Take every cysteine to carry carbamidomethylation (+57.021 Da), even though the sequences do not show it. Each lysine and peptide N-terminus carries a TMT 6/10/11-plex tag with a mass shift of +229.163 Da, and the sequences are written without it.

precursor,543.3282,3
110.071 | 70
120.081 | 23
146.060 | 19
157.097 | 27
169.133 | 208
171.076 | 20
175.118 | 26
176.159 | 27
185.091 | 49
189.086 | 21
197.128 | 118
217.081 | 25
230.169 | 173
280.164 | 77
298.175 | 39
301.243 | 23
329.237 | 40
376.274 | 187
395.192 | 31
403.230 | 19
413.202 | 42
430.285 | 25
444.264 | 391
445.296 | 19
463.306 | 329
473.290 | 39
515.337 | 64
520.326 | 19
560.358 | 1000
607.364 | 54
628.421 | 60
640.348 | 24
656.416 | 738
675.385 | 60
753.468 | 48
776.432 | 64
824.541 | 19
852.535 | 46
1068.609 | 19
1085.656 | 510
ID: VDVLPVTDPSK, 0.99
Modified residues: only the fixed ones | Monoisotopic mass: 1626.9598 Da | Precursor error: +1.8 ppm | Cleavages seen: 9 of 10 | Protein's organism: Nematostella vectensis | Order not shown by the fragments: V3-L4
Peak identities:
110.071 | 70 n/a
120.081 | 23 n/a
146.060 | 19 n/a
157.097 | 27 internal-PS-CO
169.133 | 208 internal-PV-CO
171.076 | 20 n/a
175.118 | 26 n/a
176.159 | 27 n/a
185.091 | 49 internal-PS
189.086 | 21 internal-TD-CO
197.128 | 118 internal-PV
217.081 | 25 internal-TD
230.169 | 173 whole tag
280.164 | 77 internal-PVT-H2O
298.175 | 39 internal-PVT
301.243 | 23 a1
329.237 | 40 b1
376.274 | 187 y1
395.192 | 31 n/a
403.230 | 19 n/a
413.202 | 42 internal-PVTD
430.285 | 25 n/a
444.264 | 391 b2
445.296 | 19 y2-H2O
463.306 | 329 y2
473.290 | 39 n/a
515.337 | 64 a3
520.326 | 19 n/a
560.358 | 1000 y3
607.364 | 54 n/a
628.421 | 60 a4
640.348 | 24 n/a
656.416 | 738 b4
675.385 | 60 y4
753.468 | 48 b5
776.432 | 64 y5
824.541 | 19 a6
852.535 | 46 b6
1068.609 | 19 b8
1085.656 | 510 n/a

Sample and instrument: The sample derives from Nematostella vectensis. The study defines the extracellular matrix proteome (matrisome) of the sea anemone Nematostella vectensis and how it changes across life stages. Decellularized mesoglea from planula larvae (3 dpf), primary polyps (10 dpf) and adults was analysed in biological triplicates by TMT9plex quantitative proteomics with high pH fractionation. Conditions of this sample: material: decellularized mesoglea (extracellular matrix). Enzyme used for proteolysis: trypsin. What were the spectra measured on? Q Exactive.